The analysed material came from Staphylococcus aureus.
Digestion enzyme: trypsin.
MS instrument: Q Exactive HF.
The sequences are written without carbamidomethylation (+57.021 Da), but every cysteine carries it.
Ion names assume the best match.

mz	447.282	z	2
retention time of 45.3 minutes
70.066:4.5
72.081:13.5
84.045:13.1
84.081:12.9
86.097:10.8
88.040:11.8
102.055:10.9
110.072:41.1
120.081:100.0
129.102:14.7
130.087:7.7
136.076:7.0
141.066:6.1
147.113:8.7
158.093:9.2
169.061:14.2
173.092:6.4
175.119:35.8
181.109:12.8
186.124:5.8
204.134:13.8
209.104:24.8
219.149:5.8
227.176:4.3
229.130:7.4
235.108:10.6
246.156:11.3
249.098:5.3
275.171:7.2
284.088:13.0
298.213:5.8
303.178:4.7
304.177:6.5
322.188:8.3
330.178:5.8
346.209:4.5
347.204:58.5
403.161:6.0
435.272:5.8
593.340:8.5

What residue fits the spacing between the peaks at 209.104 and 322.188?
Gap: 113.084 | Match: leucine or isoleucine (L/I) | Residue mass: 113.084

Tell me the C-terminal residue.
K (lysine).

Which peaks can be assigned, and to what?
147.113 [y1 +K], 204.134 [y2 +G], 275.171 [y3 +A], 346.209 [y4 +A], 209.104 [b2 +HA], 322.188 [b3 +I], 435.272 [b4 +I], 129.102 [y1-H2O], 130.087 [y1-NH3], 186.124 [y2-H2O], 304.177 [b3-H2O], 181.109 [a2], 298.213 [internal AII], 84.081 [immonium K-NH3], 86.097 [immonium L/I], 110.072 [immonium H]

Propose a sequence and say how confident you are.
HAIILAAGK
Probability: 0.99

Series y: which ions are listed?
y1, y2, y3 and y4.